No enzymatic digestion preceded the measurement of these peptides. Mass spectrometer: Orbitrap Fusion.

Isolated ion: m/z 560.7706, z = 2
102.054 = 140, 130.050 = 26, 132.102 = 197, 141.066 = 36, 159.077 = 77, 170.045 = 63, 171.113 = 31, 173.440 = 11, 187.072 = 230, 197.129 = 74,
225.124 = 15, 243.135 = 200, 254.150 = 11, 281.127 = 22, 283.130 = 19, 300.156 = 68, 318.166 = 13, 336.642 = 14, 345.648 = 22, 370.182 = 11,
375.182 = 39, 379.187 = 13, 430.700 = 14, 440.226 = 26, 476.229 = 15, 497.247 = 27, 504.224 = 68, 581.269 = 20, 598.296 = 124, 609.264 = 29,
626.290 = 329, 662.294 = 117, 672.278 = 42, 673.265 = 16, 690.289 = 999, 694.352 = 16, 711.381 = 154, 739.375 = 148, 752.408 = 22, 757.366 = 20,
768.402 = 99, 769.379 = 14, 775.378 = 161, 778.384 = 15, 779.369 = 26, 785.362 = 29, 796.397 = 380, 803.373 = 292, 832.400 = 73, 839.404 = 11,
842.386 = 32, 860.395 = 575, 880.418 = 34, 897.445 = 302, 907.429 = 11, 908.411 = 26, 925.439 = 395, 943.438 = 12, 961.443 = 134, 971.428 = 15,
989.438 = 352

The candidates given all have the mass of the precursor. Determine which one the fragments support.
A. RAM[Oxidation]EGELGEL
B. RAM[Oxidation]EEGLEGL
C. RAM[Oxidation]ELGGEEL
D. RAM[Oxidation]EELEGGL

Result: A, RAM[Oxidation]EGELGEL. b and y ions matched in the spectrum: 11 for A, 8 for B, 6 for C and 4 for D.

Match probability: 99%
Interpreted peaks:
* 690.289 = b6
* 860.395 = b8
* 925.439 = b9-CH4SO
* 796.397 = b8-CH4SO
* 989.438 = b9
* 626.290 = b6-CH4SO
* 803.373 = b7
* 187.072 = internal-EG
* 243.135 = y2-H2O
* 132.102 = y1
* 775.378 = a7
* 739.375 = b7-CH4SO
* 102.054 = imm(E)
* 961.443 = a9
* 662.294 = a6
* 159.077 = internal-EG-CO
* 832.400 = a8
* 300.156 = y3-H2O
* 504.224 = b4
* 672.278 = b6-H2O
* 375.182 = b3
* 842.386 = b8-H2O
* 171.113 = internal-LG
* 785.362 = b7-H2O
* 497.247 = b5-CH4SO
* 440.226 = b4-CH4SO
* 345.648 = b6²⁺
* 281.127 = b5²⁺
* 673.265 = b6-NH3
* 971.428 = b9-H2O
* 476.229 = a4
* 430.700 = b8²⁺
* 336.642 = b6-H2O²⁺
* 318.166 = y3